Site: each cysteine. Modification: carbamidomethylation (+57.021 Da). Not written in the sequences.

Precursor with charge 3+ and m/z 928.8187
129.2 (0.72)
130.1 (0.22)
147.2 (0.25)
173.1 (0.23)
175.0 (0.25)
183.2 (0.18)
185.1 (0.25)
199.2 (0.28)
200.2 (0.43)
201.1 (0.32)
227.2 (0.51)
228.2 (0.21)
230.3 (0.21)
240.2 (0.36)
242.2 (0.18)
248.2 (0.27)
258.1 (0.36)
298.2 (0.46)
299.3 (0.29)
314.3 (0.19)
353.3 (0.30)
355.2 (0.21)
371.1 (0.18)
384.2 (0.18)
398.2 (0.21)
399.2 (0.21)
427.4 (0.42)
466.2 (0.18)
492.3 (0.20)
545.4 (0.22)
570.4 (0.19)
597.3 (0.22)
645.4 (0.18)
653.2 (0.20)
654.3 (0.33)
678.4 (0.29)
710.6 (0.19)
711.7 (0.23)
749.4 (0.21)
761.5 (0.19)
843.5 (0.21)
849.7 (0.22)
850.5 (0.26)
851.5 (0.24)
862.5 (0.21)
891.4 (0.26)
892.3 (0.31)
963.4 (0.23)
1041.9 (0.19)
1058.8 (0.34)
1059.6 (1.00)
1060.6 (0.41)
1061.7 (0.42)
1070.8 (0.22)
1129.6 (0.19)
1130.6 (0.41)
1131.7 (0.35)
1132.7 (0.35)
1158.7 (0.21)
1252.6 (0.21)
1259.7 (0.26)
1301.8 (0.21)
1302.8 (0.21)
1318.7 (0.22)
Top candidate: KEILGQYGLHDTDTGSPEAQVALLTK
Confidence: good
Mods: none
Monoisotopic mass: 2783.4341 Da
Matched intensity: 25%
Backbone bonds with an ion: 11 of 25
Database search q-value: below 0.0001
Taxon: Mycolicibacterium smegmatis
Stretches of unproven order: K1-E2, L4-Q6, Y7-L9, D11-T12, D13-E18, A19-Q20, A22-L24
Peak labels: 129.2 = y1-18, 147.2 = y1, 240.2 = b2-18, 248.2 = y2, 258.1 = b2, 353.3 = b3-18, 371.1 = b3, 466.2 = b4-18, 545.4 = y5, 570.4 = b10^2+, 678.4 = b12^2+, 843.5 = y8, 892.3 = y17^2+, 1058.8 = y20^2+, 1070.8 = b20^2+

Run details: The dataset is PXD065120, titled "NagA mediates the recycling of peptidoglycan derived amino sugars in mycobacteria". This sample is of Mycolicibacterium smegmatis origin. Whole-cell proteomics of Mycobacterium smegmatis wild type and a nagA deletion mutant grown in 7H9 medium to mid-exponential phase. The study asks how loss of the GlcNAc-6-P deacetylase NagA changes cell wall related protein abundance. Sample details: material: whole cells; medium: Middlebrook 7H9; time: mid-exponential phase (OD600 0.8); genotype: wild type. Digestion was done with trypsin. Instrument for these spectra: Orbitrap Fusion. The fragment scans are low resolution (about ±0.5 m/z).